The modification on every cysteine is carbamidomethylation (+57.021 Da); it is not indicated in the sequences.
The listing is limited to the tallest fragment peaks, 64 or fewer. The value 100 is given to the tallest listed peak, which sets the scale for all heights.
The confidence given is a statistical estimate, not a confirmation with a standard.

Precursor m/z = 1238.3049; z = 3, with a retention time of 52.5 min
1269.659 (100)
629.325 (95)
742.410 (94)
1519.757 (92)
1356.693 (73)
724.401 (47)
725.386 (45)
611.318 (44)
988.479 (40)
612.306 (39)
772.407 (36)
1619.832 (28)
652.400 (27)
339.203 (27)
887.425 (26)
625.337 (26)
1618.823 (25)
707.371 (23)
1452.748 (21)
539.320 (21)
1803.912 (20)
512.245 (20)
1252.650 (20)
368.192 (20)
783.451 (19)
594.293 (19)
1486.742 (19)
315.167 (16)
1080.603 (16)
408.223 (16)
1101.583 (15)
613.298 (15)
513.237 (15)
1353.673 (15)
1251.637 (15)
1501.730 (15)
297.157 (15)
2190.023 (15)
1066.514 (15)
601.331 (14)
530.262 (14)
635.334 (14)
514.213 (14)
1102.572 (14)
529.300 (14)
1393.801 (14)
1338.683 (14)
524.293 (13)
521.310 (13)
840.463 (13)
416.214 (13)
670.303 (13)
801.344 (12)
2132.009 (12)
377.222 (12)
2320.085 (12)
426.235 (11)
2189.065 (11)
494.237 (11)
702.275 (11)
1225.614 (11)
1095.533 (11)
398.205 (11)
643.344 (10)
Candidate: NVTASGVIPQISLIMGPCAGGAVYSPALTDFTFMVK
Confidence in the match: 99%
Close rivals: nothing close
Mods: only the fixed ones | Molecular formula: C167H266N40O49S3 | Monoisotopic mass: 3711.8714 Da | Error: +5.8 ppm | Share of listed intensity explained: 79% | Bond coverage: 20 of 35 | Residues the ladder does not order: N1-T3, A4-G6, P9-I11, S12-I14, P17-A19, G20-A22, P26-A27, M34-K36
Annotated peaks: 377.222 is y3; 524.293 is y4; 625.337 is y5; 772.407 is y6; 887.425 is y7; 988.479 is y8; 1101.583 is y9; 1269.659 is y11; 635.334 is y11^2+; 1356.693 is y12; 1519.757 is y13; 1618.823 is y14; 1803.912 is y17; 2132.009 is y20; 1066.514 is y20^2+; 2189.065 is y21; 2320.085 is y22; 315.167 is b3; 530.262 is b6; 629.325 is b7; 742.410 is b8; 1080.603 is b11; 1393.801 is b14; 1251.637 is y11-H2O; 1252.650 is y11-NH3; 1338.683 is y12-H2O; 1501.730 is y13-H2O; 297.157 is b3-H2O; 368.192 is b4-H2O; 512.245 is b6-H2O; 513.237 is b6-NH3; 611.318 is b7-H2O; 612.306 is b7-NH3; 724.401 is b8-H2O; 725.386 is b8-NH3; 601.331 is a7; 339.203 is int. IPQ; 426.235 is int. PQIS; 539.320 is int. PQISL; 652.400 is int. PQISLI; 1619.832 is y14 isotope

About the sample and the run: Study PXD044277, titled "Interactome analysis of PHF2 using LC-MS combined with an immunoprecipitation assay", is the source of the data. The sample derives from Homo sapiens. Recorded for this sample: strain: HepG2; material: cells; genotype: overexpression of Flag/SBP-tagged PHF2; extract: streptavidin affinity pull-down; treatment: bait: Flag/SBP-PHF2. Protease used: trypsin. Tandem mass spectra were obtained on Q Exactive by means of HCD fragmentation.